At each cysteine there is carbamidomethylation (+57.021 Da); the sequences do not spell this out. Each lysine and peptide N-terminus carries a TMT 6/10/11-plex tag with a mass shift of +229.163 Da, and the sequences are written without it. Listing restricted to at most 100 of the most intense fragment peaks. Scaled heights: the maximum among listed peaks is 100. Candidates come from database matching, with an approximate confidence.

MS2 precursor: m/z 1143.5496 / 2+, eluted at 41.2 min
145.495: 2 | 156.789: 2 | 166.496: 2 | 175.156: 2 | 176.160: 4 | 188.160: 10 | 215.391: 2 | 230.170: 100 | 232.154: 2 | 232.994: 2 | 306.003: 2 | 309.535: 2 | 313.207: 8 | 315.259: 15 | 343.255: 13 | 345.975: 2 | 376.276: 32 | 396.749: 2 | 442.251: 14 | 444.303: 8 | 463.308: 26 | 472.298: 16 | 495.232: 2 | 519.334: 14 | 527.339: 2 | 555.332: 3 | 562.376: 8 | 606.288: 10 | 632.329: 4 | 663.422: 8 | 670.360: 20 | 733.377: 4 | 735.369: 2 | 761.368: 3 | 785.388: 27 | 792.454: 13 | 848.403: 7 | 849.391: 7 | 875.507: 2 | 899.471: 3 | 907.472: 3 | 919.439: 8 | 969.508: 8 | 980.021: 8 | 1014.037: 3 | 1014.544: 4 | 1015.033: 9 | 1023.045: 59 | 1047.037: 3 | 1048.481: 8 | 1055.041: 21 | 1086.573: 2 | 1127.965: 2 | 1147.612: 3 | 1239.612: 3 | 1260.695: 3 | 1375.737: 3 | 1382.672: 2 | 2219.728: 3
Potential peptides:
1) IECESAETTEDCIE(me)K (prob. 0.90)
Modified residues: methylation on E14
Monoisotopic mass: 2285.0809 Da
Mass error: +1.6 ppm
Intensity explained: 44%
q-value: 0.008
Neutral mass: 2285.085 Da
Peak labels:
* 230.170 = intact tag
* 315.259 = a1
* 343.255 = b1
* 376.276 = y1
* 444.303 = a2
* 472.298 = b2
* 519.334 = y2
* 632.329 = b3
* 733.377 = a4
* 761.368 = b4
* 792.454 = y4
* 848.403 = b5
* 907.472 = y5
* 919.439 = b6
* 1048.481 = b7

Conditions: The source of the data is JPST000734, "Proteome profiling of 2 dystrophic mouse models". This one is from Mus musculus. The proteins had been digested by trypsin. Instrument used: Q Exactive. Fragmentation used: HCD.